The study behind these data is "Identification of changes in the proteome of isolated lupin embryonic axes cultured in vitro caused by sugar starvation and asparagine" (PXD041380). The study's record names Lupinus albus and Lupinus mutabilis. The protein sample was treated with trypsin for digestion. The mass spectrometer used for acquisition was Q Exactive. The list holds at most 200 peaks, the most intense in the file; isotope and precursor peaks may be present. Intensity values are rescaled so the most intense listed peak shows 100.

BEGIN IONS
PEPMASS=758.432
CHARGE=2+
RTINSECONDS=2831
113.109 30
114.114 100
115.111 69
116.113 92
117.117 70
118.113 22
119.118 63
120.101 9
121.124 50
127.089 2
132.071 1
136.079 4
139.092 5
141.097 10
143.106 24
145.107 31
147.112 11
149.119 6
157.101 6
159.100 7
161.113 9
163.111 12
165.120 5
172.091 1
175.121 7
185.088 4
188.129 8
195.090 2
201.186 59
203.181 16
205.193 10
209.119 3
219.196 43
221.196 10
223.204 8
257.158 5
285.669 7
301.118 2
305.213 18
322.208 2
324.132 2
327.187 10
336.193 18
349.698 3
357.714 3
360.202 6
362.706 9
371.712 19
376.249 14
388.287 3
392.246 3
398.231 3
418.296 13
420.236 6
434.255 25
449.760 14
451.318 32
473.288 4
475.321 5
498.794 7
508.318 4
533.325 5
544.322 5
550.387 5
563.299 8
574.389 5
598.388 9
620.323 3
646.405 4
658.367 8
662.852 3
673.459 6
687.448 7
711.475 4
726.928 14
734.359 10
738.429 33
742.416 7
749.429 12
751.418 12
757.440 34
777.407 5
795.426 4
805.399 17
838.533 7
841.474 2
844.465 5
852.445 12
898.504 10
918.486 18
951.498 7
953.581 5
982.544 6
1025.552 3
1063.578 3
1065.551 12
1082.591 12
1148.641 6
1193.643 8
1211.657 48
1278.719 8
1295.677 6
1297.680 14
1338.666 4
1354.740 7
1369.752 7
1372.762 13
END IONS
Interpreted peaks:
- y1+, 451.318
- y2+, 598.388
- y3+, 711.475
- y6+, 953.581
- b1+, 434.255
- b2+, 563.299
- b3+, 620.323
- b4+, 734.359
- b5+, 805.399
- b6+, 918.486
- b7+, 1065.551
- a5+, 777.407
- parent-H2O++, 749.429
- cleaved tag, 305.213
- reporter, 113.109
- reporter, 114.114
- reporter, 115.111
- reporter, 116.113
- reporter, 117.117
- reporter, 118.113
- reporter, 119.118
Candidate sequences: {"(itraq8)-EEGNALFK(itraq8)": "99%"}
PTMs: an iTRAQ 8-plex tag on the N-terminus and an iTRAQ 8-plex tag on K8
Chemical formula: C54[13C]14H110N16[15N]2O20
Calculated monoisotopic mass: 1514.8554 Da
Bond coverage: 7 of 7
Stretches of unproven order: none